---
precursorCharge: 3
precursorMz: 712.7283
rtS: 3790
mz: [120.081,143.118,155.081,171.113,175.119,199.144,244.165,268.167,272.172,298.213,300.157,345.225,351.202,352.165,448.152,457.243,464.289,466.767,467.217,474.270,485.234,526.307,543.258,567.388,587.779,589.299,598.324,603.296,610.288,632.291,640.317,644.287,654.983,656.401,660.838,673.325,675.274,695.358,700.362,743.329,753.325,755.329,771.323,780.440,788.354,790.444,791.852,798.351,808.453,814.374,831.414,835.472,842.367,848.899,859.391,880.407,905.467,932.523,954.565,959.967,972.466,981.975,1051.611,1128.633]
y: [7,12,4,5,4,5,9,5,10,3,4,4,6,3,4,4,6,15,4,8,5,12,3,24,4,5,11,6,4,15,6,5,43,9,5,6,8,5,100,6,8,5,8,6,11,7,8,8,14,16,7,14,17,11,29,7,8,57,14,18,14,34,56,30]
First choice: GGW(+31.99)DNLLAIIPGGSSVPLLPK
Confidence: 35%
Next best: none
Precursor neutral mass: 2135.163 Da
Interpreted peaks:
* 244.165 = y_2
* 268.167 = int. IPG
* 298.213 = int. LLA
* 448.152 = b_4
* 485.234 = int. PGGSSV
* 526.307 = y_11++
* 567.388 = y_5
* 675.274 = b_6
* 771.323 = b_7-NH3
* 788.354 = b_7
* 842.367 = b_8-NH3
* 859.391 = b_8
* 954.565 = y_10
* 972.466 = b_9
* 1051.611 = y_11

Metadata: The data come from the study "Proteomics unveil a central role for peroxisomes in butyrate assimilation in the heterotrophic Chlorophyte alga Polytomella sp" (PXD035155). The sample derives from Polytomella sp. SAG 198.80. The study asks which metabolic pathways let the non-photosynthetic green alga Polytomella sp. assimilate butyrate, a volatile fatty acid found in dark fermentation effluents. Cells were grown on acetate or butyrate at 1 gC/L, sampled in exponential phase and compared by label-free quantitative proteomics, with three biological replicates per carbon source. Total cell proteins stacked in 12% SDS-PAGE, in-gel trypsin digestion; nanoLC-MS/MS on Ultimate 3000 RSLCnano with C18 column (80 min gradient) and Q Exactive HF; label-free MS1 quantification. Sample details: strain: SAG 198.80; material: cells; medium: HAP medium with acetate (1 gC/L); time: exponential growth phase. The proteins had been digested by trypsin. Measured on Q Exactive HF.